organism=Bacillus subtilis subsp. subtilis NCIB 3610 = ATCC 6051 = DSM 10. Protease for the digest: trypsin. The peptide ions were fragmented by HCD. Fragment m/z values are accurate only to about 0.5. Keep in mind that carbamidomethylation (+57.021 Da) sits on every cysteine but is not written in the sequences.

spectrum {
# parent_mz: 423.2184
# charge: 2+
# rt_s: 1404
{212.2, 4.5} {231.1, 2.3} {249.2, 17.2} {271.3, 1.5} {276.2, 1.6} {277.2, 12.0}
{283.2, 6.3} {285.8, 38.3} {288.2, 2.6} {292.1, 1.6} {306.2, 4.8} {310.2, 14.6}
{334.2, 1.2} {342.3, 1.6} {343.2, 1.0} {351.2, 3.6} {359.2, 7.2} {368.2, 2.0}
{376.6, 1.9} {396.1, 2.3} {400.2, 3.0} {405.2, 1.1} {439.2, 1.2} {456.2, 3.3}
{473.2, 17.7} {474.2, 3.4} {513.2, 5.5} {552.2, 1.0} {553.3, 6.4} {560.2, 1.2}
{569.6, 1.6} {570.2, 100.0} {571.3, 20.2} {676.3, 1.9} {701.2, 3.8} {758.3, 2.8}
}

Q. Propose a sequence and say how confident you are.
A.
1. SGMPNAIR, secure

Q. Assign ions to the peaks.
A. {"288.2": "y2", "359.2": "y3", "473.2": "y4", "570.2": "y5", "285.8": "y5(2+)", "701.2": "y6", "351.2": "y6(2+)", "758.3": "y7", "456.2": "y4-NH3", "553.3": "y5-NH3", "474.2": "y4 isotope", "571.3": "y5 isotope"}

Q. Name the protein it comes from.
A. Nicotinate phosphoribosyltransferase (pncB, O32090), residues 241 to 248.